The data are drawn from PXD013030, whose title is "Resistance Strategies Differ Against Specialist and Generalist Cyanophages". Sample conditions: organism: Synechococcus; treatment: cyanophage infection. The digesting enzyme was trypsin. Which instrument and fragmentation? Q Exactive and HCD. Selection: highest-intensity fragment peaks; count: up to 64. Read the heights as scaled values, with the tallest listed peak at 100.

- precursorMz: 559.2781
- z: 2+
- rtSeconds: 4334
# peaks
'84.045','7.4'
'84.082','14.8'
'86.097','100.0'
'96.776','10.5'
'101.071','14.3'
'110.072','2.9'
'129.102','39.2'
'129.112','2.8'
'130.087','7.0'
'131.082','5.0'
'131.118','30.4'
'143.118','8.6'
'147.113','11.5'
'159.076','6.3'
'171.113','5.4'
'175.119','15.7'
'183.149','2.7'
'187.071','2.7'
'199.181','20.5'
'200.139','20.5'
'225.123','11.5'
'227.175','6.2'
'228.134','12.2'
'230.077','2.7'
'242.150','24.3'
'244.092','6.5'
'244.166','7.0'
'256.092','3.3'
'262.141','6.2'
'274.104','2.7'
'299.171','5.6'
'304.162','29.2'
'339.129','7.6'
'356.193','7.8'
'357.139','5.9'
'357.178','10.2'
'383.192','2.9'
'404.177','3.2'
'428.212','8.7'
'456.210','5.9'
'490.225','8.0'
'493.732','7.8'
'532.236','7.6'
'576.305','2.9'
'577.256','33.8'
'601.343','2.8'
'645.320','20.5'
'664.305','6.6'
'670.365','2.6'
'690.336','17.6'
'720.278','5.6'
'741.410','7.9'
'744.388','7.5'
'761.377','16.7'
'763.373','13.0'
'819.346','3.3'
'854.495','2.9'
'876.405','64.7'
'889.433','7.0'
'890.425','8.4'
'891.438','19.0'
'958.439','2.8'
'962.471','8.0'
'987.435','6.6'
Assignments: 175.12 y1, 304.16 y2, 490.23 y4, 577.26 y5, 690.34 y6, 761.38 y7, 876.41 y8, 242.15 b2, 357.18 b3, 428.21 b4, 987.44 y9-NH3, 493.73 y9-H2O 2+, 225.12 b2-NH3, 131.08 int. SA-CO, 159.08 int. SA, 187.07 int. DA, 244.09 int. QD, 256.09 int. SAD-H2O, 274.10 int. SAD, 84.05 immonium E-H2O, 86.10 immonium L/I, 101.07 immonium Q
Sequences that fit:
- LQDAISADER, probability 0.99
Modified residues: none
Precursor mass error: +0.5 ppm
Explained intensity: 52%
Bond coverage: 7 of 9
Observed mass: 1116.542 Da
Order taken from the database: L1-Q2, A7-D8